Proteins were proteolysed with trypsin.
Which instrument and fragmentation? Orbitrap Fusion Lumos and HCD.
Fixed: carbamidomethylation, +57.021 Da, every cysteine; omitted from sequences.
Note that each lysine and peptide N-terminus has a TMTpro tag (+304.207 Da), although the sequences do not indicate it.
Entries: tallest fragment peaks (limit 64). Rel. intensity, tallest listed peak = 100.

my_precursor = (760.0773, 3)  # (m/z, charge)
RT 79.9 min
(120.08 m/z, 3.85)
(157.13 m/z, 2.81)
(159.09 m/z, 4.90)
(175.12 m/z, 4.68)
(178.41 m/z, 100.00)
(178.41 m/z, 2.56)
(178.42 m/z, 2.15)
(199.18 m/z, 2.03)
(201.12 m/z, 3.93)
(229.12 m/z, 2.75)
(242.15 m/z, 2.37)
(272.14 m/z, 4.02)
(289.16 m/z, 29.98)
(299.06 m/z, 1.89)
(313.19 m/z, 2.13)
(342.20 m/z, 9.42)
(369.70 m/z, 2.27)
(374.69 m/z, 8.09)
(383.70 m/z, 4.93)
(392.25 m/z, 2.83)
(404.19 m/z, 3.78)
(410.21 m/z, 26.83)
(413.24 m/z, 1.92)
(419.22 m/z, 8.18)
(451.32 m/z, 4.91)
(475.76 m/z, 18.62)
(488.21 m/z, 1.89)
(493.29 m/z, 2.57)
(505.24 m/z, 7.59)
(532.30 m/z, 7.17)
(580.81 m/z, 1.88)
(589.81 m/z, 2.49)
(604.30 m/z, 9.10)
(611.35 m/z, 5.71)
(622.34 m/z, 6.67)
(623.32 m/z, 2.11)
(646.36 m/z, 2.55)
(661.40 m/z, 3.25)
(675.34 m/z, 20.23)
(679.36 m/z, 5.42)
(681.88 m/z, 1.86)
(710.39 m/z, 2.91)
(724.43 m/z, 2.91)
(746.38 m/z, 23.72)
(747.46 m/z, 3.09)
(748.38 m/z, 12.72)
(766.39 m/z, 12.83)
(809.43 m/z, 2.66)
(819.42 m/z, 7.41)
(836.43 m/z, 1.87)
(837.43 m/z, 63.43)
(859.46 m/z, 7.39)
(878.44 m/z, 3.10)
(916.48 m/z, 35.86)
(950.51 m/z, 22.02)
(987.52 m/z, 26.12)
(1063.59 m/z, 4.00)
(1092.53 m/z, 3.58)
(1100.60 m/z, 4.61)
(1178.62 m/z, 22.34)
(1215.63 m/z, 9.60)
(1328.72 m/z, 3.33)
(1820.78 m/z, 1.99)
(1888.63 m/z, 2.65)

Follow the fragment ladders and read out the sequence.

The neutral mass is 2277.210 Da for the 3+ precursor at m/z 760.0773.

From a start of water plus a proton (19.018), the y ions read from the C-terminal end:
y1 175.12: +156.10 = R
y2 289.16: +114.04 = N
y3 404.19: +115.03 = D
y4 505.24: +101.05 = T
y5 604.30: +99.06 = V
y6 675.34: +71.04 = A
y7 746.38: +71.04 = A
y8 859.46: +113.08 = L/I
y9 916.48: +57.02 = G
y10 987.52: +71.04 = A
y11 1100.60: +113.08 = L/I
y12 1215.63: +115.03 = D
y13 1328.72: +113.09 = L/I
From the end of the y ladder to the whole peptide (MH+): 949.50 = a gap of unknown composition

b series, N-terminal end first, starting from the mass of a proton (1.007):
b1 392.25: +391.24 = S with the terminal +304.21
b2 493.29: +101.04 = T
b3 622.34: +129.05 = E
b4 679.36: +57.02 = G
b5 766.39: +87.03 = S
b6 837.43: +71.04 = A
b7 950.51: +113.08 = L/I
b8 1063.59: +113.08 = L/I
b9 1178.62: +115.03 = D

For the matched peptide, STEGSAILDIAGLAAVTDNR, the calculated mass is 2277.214 Da. These steps cannot tell L from I.

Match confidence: 99%
Assigned peaks:
- 175.12: y1
- 201.12: internal VT
- 229.12: internal LD
- 242.15: internal IAG
- 272.14: y2-NH3
- 289.16: y2
- 313.19: internal AGLA
- 342.20: internal ILD
- 392.25: b1
- 404.19: y3
- 413.24: internal AILD
- 488.21: y4-NH3
- 493.29: b2
- 505.24: y4
- 604.30: y5
- 622.34: b3
- 675.34: y6
- 679.36: b4
- 746.38: y7
- 748.38: b5-H2O
- 766.39: b5
- 809.43: a6
- 819.42: b6-H2O
- 837.43: b6
- 859.46: y8
- 916.48: y9
- 950.51: b7
- 987.52: y10
- 1063.59: b8
- 1100.60: y11
- 1178.62: b9
- 1215.63: y12
- 1328.72: y13